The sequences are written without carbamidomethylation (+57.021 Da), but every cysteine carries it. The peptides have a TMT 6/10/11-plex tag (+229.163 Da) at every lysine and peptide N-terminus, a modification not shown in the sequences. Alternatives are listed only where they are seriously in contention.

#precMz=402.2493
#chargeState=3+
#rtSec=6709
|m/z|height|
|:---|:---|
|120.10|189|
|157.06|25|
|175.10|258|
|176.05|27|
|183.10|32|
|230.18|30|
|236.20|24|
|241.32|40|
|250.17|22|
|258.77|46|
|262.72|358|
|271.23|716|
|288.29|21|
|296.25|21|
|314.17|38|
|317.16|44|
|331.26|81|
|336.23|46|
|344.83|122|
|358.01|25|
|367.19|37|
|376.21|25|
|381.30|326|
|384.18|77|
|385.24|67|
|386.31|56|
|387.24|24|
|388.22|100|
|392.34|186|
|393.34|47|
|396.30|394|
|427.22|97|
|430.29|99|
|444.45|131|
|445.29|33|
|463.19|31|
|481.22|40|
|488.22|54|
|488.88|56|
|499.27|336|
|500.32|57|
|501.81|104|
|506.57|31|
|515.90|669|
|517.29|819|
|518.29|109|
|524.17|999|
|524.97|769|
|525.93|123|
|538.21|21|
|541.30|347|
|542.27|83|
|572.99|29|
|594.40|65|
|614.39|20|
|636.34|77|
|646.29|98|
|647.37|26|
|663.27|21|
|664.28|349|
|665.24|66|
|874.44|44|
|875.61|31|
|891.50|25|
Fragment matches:
175.10: y1 +R
331.26: y2 +R
541.30: y4 +PI
271.23: y4++
344.83: y5++ +F
388.22: y6++ +S
317.16: b1 +S
430.29: b2 +L
517.29: b3 +S
664.28: b4 +F
381.30: b5++ +P
874.44: b6 +I
515.90: b7++ +R
157.06: y1-H2O
314.17: y2-NH3
427.22: y3-NH3
499.27: b3-H2O
646.29: b4-H2O
444.45: y3 or y7++
396.30: precursor-H2O+++
120.10: imm(F)
500.32: b3-H2O isotope
518.29: b3 isotope
542.27: y4 isotope
647.37: b4-H2O isotope
665.24: b4 isotope
875.61: b6 isotope
Top candidate: SLSFPIRR
Confidence: firm, 99%
Elemental formula: C52[13C]4H94N15[15N]O13
Mass error: -2.5 ppm
Cleavages seen: 7 of 7
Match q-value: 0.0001
Neutral mass: 1203.726 Da

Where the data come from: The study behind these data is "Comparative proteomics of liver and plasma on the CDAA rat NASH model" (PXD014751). Derived from Rattus norvegicus. Sample details: strain: Han Wistar (RjHan:WI); time: 12 weeks on diet; diet: CDAA and CSAA animals mixed in one TMT plex. The protein sample was treated with trypsin for digestion. MS/MS on Orbitrap Fusion Lumos, fragmentation by CID. Fragment masses are of low resolution, good to about 0.5 m/z.